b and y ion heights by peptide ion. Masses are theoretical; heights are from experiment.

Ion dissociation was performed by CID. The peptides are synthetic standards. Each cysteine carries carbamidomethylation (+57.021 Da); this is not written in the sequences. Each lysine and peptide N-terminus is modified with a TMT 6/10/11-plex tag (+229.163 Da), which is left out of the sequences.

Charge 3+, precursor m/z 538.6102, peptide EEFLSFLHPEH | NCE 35
156.077(15) <y1>
260.119(14) <y4++>
285.119(10) <y2>
316.661(14) <y5++>
359.213(3) <b1>
382.172(61) <y3>
390.195(17) <y6++>
433.711(41) <y7++>
488.255(25) <b2>
490.253(15) <y8++>
519.231(36) <y4>
563.788(5) <y9++>
616.829(59) <b8++>
628.309(3) <y10++>
632.315(37) <y5>
635.324(83) <b3>
665.356(14) <b9++>
729.877(100) <b10++>
748.408(39) <b4>
779.383(22) <y6>
835.440(31) <b5>
866.416(39) <y7>
979.500(2) <y8>
982.508(29) <b6>
1095.592(29) <b7>

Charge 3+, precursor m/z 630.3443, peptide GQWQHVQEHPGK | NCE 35
265.679(3) <y3++>
287.192(1) <b1>
334.208(4) <y4++>
376.276(13) <y1>
398.729(1) <y5++>
415.250(3) <b2>
433.297(25) <y2>
462.759(6) <y6++>
483.261(14) <b6++>
512.293(8) <y7++>
530.350(100) <y3>
547.291(12) <b7++>
580.822(5) <y8++>
601.330(5) <b3>
611.812(48) <b8++>
667.409(11) <y4>
680.341(47) <b9++>
728.868(3) <b10++>
729.388(17) <b4>
737.891(1) <y10++>
757.379(3) <b11++>
796.451(5) <y5>
801.921(1) <y11++>
866.447(29) <b5>
924.510(4) <y6>
965.515(10) <b6>
1023.578(2) <y7>
1093.574(3) <b7>
1222.617(7) <b8>

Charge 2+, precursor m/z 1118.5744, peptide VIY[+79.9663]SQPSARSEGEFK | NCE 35
329.239(6) <b1>
376.276(29) <y1>
442.323(20) <b2>
523.344(54) <y2>
576.814(6) <y8++>
620.330(3) <y9++>
652.387(4) <y3>
668.857(1) <y10++>
685.352(15) <b3>
699.853(3) <b10++>
709.408(100) <y4>
732.886(8) <y11++>
764.374(1) <b11++>
772.384(13) <b4>
776.402(6) <y12++>
792.885(9) <b12++>
838.451(15) <y5>
857.406(10) <b13++>
897.917(21) <y13++>
900.443(59) <b5>
925.483(40) <y6>
930.940(12) <b14++>
954.459(38) <y14++>
997.496(7) <b6>
1081.584(34) <y7>
1084.528(8) <b7>
1152.621(16) <y8>
1155.565(3) <b8>
1239.653(6) <y9>
1311.666(32) <b9>
1336.706(85) <y10>
1398.698(5) <b10>
1464.764(13) <y11>
1527.741(52) <b11>
1551.797(15) <y12>
1584.762(9) <b12>
1713.805(30) <b13>
1794.826(10) <y13>
1860.873(24) <b14>
1907.910(15) <y14>

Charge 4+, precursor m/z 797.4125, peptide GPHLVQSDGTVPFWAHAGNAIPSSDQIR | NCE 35
261.155(5) <b3++>
266.148(1) <y4++>
287.192(3) <b1>
288.203(1) <y2>
317.697(20) <b4++>
353.180(8) <y6++>
367.232(16) <b5++>
384.244(5) <b2>
401.706(7) <y7++>
416.262(11) <y3>
431.261(28) <b6++>
455.901(3) <y13+++>
458.248(4) <y8++>
474.777(15) <b7++>
479.580(4) <y14+++>
493.767(3) <y9++>
521.303(22) <b3>
531.289(9) <y4>
532.290(42) <b8++>
550.788(4) <y10++>
560.801(7) <b9++>
579.299(3) <y11++>
590.629(4) <y16+++>
611.325(32) <b10++>
614.818(7) <y12++>
618.321(10) <y5>
622.980(7) <y17+++>
634.387(18) <b4>
653.674(9) <b16+++>
656.003(8) <y18+++>
660.859(51) <b11++>
677.353(16) <b17+++>
683.347(13) <y13++>
689.685(12) <y19+++>
696.360(7) <b18+++>
705.353(11) <y6>
709.385(9) <b12++>
718.866(21) <y14++>
733.456(40) <b5>
734.375(23) <b19+++>
747.035(13) <y21+++>
758.054(49) <b20+++>
776.045(76) <y22+++>
782.920(31) <b13++>
802.405(52) <y7>
811.905(6) <y15++>
818.731(15) <y23+++>
828.099(6) <b22+++>
851.754(7) <y24+++>
857.110(6) <b23+++>
861.514(9) <b6>
875.959(13) <b14++>
885.440(11) <y16++>
886.120(10) <b24+++>
889.449(4) <y25+++>
911.478(15) <b15++>
915.489(20) <y8>
933.966(100) <y17++>
935.135(10) <y26+++>
948.546(12) <b7>
967.149(7) <b26+++>
967.486(7) <y27+++>
980.007(17) <b16++>
983.500(24) <y18++>
986.527(8) <y9>
1004.844(10) <b27+++>
1015.526(12) <b17++>
1034.024(19) <y19++>
1062.535(48) <y20++>
1063.573(15) <b8>
1100.569(7) <y10>
1101.058(8) <b19++>
1120.595(32) <b9>
1136.577(15) <b20++>
1157.591(16) <y11>
1163.564(75) <y22++>
1193.119(13) <b21++>
1221.642(5) <b10>
1227.594(23) <y23++>
1228.628(15) <y12>
1277.128(5) <y24++>
1320.711(9) <b11>
1333.670(1) <y25++>
1365.687(4) <y13>
1417.764(1) <b12>
1436.724(12) <y14>

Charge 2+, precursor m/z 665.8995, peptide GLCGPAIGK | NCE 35
287.192(30) <b1>
376.276(23) <y1>
386.250(2) <y6++>
400.276(40) <b2>
433.297(100) <y2>
546.381(39) <y3>
560.306(57) <b3>
617.418(51) <y4>
714.471(58) <y5>
771.493(78) <y6>
785.418(48) <b6>
898.502(61) <b7>
931.523(58) <y7>
955.523(16) <b8>
1044.607(11) <y8>

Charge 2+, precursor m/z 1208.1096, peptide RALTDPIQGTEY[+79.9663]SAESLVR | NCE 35
386.271(2) <b1>
457.308(1) <b2>
474.303(4) <y4>
570.393(2) <b3>
671.440(2) <b4>
674.383(2) <y6>
786.467(100) <b5>
906.940(2) <b14++>
996.604(3) <b7>
1004.445(4) <y8>
1121.054(2) <b18++>
1124.662(4) <b8>
1133.487(2) <y9>
1181.684(2) <b9>
1234.535(2) <y10>
1282.732(1) <b10>
1291.557(3) <y11>
1411.774(3) <b11>
1532.699(13) <y13>
1629.752(64) <y14>
1845.827(1) <y16>
1941.916(2) <b15>

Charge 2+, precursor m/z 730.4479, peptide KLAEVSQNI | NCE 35
246.145(1) <y2>
450.800(20) <b4++>
461.235(1) <y4>
500.334(16) <b5++>
543.850(8) <b6++>
587.428(5) <b1>
607.879(18) <b7++>
664.901(100) <b8++>
700.512(3) <b2>
771.549(4) <b3>
900.592(8) <b4>
999.660(11) <b5>
1086.692(5) <b6>
1214.751(3) <b7>

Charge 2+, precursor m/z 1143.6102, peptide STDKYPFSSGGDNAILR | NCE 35
418.250(1) <b2>
472.324(1) <y4>
533.277(25) <b3>
568.788(2) <y11++>
586.367(53) <y5>
692.879(3) <b8++>
701.394(2) <y6>
736.395(1) <b9++>
758.416(3) <y7>
764.906(3) <b10++>
815.437(7) <y8>
850.930(7) <b12++>
877.475(100) <y14++>
890.535(16) <b4>
902.469(5) <y9>
907.952(12) <b13++>
934.989(8) <y15++>
943.470(16) <b14++>
985.513(8) <y16++>
989.501(10) <y10>
1000.012(12) <b15++>
1053.598(40) <b5>
1056.554(12) <b16++>
1136.569(1) <y11>
1150.651(2) <b6>
1233.622(43) <y12>
1297.719(9) <b7>
1384.751(5) <b8>
1396.686(18) <y13>
1471.783(5) <b9>
1528.805(2) <b10>
1585.826(3) <b11>
1700.853(56) <b12>
1753.943(37) <y14>
1814.896(4) <b13>
1868.970(4) <y15>
1885.933(4) <b14>
1970.018(4) <y16>
1999.017(3) <b15>

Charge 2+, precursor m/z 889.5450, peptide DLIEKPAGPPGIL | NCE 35
345.197(21) <b1>
399.260(5) <y4>
458.281(17) <b2>
496.313(35) <y5>
553.334(9) <y6>
571.365(18) <b3>
577.863(6) <b6++>
604.366(2) <y10++>
613.381(29) <b7++>
624.372(1) <y7>
641.892(44) <b8++>
690.419(34) <b9++>
700.408(29) <b4>
717.450(4) <y12++>
721.424(27) <y8>
738.945(1) <b10++>
767.456(100) <b11++>
1057.666(45) <b5>
1078.682(18) <y9>
1154.719(2) <b6>
1207.725(8) <y10>
1225.756(14) <b7>
1282.777(19) <b8>
1320.809(2) <y11>
1433.893(2) <y12>